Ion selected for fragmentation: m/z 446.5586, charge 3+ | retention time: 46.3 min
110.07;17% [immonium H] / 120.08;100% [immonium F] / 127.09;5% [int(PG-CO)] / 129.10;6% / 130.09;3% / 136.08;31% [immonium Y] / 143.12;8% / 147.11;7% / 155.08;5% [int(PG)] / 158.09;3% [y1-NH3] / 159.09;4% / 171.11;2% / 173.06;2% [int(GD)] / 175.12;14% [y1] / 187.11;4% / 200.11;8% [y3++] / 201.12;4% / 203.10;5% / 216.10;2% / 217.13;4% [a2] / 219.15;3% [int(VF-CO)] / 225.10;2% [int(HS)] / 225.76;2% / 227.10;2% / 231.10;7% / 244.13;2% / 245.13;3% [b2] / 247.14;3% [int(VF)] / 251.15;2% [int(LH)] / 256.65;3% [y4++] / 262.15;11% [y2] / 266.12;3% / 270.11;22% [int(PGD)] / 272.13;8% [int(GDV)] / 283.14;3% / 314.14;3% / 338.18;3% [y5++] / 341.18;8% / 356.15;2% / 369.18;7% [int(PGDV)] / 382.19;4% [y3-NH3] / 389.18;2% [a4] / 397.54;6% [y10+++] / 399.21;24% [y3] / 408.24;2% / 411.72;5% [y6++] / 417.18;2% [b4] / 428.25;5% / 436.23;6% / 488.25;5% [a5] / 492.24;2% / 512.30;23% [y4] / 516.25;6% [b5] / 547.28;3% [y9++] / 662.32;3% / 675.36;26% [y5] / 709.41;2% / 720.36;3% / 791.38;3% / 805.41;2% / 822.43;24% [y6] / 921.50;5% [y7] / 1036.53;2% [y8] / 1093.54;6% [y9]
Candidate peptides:
1) FPGDVFYLHSR, 0.99
PTMs: none | Chemical formula: C64H88N16O16 | Calculated monoisotopic mass: 1336.6564 Da | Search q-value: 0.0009 | Measured neutral mass: 1336.654 Da | Termini: one end was not made by the enzyme | Order not fixed by the main ion series: none

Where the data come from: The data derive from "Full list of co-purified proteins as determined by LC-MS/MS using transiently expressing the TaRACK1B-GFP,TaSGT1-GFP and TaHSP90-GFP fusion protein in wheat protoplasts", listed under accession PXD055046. Sample source (organism): Triticum aestivum. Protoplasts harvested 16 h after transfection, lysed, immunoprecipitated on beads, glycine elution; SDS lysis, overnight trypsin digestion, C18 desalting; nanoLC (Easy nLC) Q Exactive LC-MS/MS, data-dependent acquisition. Recorded for this sample: material: protoplasts; genotype: transient expression of TaSGT1-GFP; treatment: bait TaSGT1-GFP; time: 16 h after transfection; extract: immunoprecipitation eluate. Cleaved with trypsin. Method used for fragmentation: HCD.